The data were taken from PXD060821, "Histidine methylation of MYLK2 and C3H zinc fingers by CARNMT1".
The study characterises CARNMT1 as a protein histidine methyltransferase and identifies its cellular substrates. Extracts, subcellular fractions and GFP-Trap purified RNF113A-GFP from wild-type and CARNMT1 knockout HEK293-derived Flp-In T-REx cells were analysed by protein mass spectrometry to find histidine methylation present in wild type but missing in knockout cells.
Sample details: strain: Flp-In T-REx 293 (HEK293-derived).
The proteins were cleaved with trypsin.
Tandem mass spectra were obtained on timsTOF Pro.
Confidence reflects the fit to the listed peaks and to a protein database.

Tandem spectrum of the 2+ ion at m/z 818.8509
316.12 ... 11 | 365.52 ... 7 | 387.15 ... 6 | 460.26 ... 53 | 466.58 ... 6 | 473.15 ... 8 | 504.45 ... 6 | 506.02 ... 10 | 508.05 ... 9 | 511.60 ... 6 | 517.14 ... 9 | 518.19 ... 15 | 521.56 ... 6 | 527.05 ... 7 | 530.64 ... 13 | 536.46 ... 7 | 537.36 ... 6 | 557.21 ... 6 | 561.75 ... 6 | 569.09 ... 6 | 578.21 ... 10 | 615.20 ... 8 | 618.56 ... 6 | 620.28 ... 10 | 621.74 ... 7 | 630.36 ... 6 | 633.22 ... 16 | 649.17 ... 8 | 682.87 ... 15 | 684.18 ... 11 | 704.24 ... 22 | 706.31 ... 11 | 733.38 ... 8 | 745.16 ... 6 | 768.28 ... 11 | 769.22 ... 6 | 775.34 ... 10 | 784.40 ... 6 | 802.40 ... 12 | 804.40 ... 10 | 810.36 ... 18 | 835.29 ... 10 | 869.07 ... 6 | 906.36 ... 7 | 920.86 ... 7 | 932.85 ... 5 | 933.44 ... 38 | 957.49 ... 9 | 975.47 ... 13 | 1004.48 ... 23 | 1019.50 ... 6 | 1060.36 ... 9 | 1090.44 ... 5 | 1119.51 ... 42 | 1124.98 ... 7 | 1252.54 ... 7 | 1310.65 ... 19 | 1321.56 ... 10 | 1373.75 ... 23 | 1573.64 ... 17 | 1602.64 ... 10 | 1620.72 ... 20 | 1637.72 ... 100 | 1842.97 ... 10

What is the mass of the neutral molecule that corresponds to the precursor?
(m/z − 1.00728) × 2 = 1635.687 Da.

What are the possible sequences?
AEDAMDAMDGAVLDGR, probability 99%

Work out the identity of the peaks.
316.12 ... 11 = b(3) | 365.52 ... 7 = ? | 387.15 ... 6 = b(4) | 460.26 ... 53 = y(4) | 466.58 ... 6 = ? | 473.15 ... 8 = ? | 504.45 ... 6 = ? | 506.02 ... 10 = ? | 508.05 ... 9 = ? | 511.60 ... 6 = ? | 517.14 ... 9 = ? | 518.19 ... 15 = b(5) | 521.56 ... 6 = ? | 527.05 ... 7 = ? | 530.64 ... 13 = ? | 536.46 ... 7 = ? | 537.36 ... 6 = ? | 557.21 ... 6 = ? | 561.75 ... 6 = ? | 569.09 ... 6 = ? | 578.21 ... 10 = ? | 615.20 ... 8 = b(6)-H2O | 618.56 ... 6 = ? | 620.28 ... 10 = ? | 621.74 ... 7 = ? | 630.36 ... 6 = y(6) | 633.22 ... 16 = b(6) | 649.17 ... 8 = ? | 682.87 ... 15 = ? | 684.18 ... 11 = ? | 704.24 ... 22 = ? | 706.31 ... 11 = ? | 733.38 ... 8 = ? | 745.16 ... 6 = ? | 768.28 ... 11 = ? | 769.22 ... 6 = ? | 775.34 ... 10 = ? | 784.40 ... 6 = y(8)-H2O | 802.40 ... 12 = y(8) | 804.40 ... 10 = ? | 810.36 ... 18 = ? | 835.29 ... 10 = b(8) | 869.07 ... 6 = ? | 906.36 ... 7 = ? | 920.86 ... 7 = ? | 932.85 ... 5 = ? | 933.44 ... 38 = y(9) | 957.49 ... 9 = ? | 975.47 ... 13 = ? | 1004.48 ... 23 = y(10) | 1019.50 ... 6 = ? | 1060.36 ... 9 = b(11)-H2O | 1090.44 ... 5 = ? | 1119.51 ... 42 = y(11) | 1124.98 ... 7 = ? | 1252.54 ... 7 = ? | 1310.65 ... 19 = ? | 1321.56 ... 10 = y(13) | 1373.75 ... 23 = ? | 1573.64 ... 17 = ? | 1602.64 ... 10 = ? | 1620.72 ... 20 = ? | 1637.72 ... 100 = ? | 1842.97 ... 10 = ?

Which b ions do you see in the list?
b3, b4, b5, b6 and b8.

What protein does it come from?
Serine/arginine-rich splicing factor 2 (SRSF2, Q01130, Homo sapiens), residues 68 to 83.

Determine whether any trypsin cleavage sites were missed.
It has none.